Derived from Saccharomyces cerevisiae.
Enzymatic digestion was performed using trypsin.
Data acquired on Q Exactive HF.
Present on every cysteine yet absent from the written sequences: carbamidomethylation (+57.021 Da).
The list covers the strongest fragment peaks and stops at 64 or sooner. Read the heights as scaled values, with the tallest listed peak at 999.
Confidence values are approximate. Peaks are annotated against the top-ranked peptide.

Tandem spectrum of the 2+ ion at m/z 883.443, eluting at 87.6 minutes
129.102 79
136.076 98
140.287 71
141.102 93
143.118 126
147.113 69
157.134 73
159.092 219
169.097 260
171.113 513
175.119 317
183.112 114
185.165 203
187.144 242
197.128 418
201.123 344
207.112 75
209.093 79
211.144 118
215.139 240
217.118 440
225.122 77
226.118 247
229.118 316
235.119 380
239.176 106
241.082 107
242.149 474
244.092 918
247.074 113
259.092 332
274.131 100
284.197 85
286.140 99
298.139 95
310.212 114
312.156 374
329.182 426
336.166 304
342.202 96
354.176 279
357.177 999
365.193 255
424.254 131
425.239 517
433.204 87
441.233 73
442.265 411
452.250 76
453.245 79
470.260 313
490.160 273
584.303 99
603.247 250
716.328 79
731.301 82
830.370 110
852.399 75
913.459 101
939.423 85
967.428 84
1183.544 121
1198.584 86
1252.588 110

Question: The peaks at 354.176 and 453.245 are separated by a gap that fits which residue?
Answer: The peaks are 99.069 apart, matching valine (V) with residue mass 99.068.

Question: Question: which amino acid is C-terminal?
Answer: Threonine [T].

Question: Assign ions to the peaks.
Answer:
217.118,y2
354.176,y3
453.245,y4
1183.544,y10
171.113,b2
242.149,b3
357.177,b4
470.260,b5
336.166,y3-H2O
452.250,b5-H2O
143.118,a2
329.182,a4
442.265,a5
244.092,internal GAD
342.202,internal DLI
365.193,internal QVH
490.160,internal DMDQ

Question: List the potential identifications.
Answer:
* LGADLIDMDQIQVHPT [0.99]

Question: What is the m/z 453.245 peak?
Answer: The annotation at m/z 453.245 is y4, which stands for the last 4 residues (VHPT), charge 1+.

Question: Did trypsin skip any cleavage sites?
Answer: Count: 0.